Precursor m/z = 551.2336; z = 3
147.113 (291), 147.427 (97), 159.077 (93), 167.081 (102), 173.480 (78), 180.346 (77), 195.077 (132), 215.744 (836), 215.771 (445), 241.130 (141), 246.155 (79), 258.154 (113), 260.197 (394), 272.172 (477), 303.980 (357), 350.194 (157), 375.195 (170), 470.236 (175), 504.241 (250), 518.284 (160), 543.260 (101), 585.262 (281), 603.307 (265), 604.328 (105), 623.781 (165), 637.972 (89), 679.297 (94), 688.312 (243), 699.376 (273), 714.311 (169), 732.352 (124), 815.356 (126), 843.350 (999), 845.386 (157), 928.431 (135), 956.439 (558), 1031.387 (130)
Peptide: EM[Oxidation]ENRDEEVEEAR
Estimated probability: 99%
Other possibilities: none close
Mods: oxidation on M2
Formula: C63H102N20O30S
Monoisotopic mass: 1650.6791 Da
Precursor error: -0.1 ppm
Explained intensity: 18%
Cleavages seen: 7 of 12
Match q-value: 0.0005
Taxon: Bos taurus
Order not shown by the fragments: E1-M2, N4-E7, A12-R13
Peak identities: y2 = 246.155; y3 = 375.195; y4 = 504.241; y5 = 603.307; y10++ = 623.781; y11-H2O++ = 679.297; y11++ = 688.312; y6 = 732.352; b8-H2O = 1031.387

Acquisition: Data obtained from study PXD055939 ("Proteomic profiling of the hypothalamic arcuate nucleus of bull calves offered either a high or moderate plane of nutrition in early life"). organism=Bos taurus. The sample: material: hypothalamic arcuate nucleus. Protease: trypsin. Spectra were recorded on Q Exactive HF using HCD fragmentation.